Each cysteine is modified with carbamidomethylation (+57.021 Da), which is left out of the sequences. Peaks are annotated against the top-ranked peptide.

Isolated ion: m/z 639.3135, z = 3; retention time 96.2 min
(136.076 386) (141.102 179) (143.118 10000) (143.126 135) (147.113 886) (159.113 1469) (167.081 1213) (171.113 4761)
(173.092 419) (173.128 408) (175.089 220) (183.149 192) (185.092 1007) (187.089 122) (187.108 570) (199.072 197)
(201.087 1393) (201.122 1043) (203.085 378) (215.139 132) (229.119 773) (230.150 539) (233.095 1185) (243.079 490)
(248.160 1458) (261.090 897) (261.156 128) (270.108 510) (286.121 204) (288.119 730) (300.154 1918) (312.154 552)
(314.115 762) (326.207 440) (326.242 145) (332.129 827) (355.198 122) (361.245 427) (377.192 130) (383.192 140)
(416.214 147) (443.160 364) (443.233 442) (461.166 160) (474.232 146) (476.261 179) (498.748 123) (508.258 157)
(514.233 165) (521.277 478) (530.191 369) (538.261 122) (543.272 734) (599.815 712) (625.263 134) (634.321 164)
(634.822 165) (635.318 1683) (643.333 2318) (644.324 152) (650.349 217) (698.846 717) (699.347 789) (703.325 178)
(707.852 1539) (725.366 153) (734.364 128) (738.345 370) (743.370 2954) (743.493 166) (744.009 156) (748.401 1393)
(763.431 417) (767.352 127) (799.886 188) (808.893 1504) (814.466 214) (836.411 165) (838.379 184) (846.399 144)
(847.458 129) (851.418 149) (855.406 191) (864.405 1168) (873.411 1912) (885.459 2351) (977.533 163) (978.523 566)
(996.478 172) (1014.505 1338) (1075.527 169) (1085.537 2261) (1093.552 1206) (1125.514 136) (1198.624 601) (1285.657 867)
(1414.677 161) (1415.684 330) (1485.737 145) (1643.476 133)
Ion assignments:
147.11,y1
248.16,y2
361.25,y3
521.28,y4
635.32,y5
748.40,y6
885.46,y7
443.23,y7 2+
1014.51,y8
1085.54,y9
543.27,y9 2+
1198.62,y10
599.82,y10 2+
1285.66,y11
643.33,y11 2+
707.85,y12 2+
1485.74,y13
743.37,y13 2+
808.89,y14 2+
873.41,y15 2+
171.11,b2
300.15,b3
230.15,y2-H2O
498.75,y8-H2O 2+
634.32,y11-H2O 2+
634.82,y11-NH3 2+
698.85,y12-H2O 2+
734.36,y13-H2O 2+
799.89,y14-H2O 2+
864.41,y15-H2O 2+
143.12,a2
173.09,internal AE-CO
173.13,internal SL-CO
175.09,internal MA-CO
201.09,internal AE
201.12,internal SL
203.09,internal MA
215.14,internal LT
229.12,internal VE
233.10,internal EM-CO
243.08,internal EM-H2O
261.09,internal EM
270.11,internal AES-H2O
288.12,internal AES
314.12,internal EMA-H2O
332.13,internal EMA
461.17,internal EMAE
699.35,y12-H2O 2+ M+1
Rank 1: AVEMAESLAEHINCLTK [99%]
Formula: C80H134N22O28S2
Calculated monoisotopic mass: 1914.9179 Da
Error: +0.4 ppm
Explained intensity: 79%
Backbone bonds with an ion: 15 of 16
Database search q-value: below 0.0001
Taxon: Nematostella vectensis
Observed mass: 1914.919 Da
Stretches of unproven order: A1-V2

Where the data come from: Sample origin: Nematostella vectensis. Digestion was done with trypsin. Instrument and fragmentation method: Q Exactive, HCD.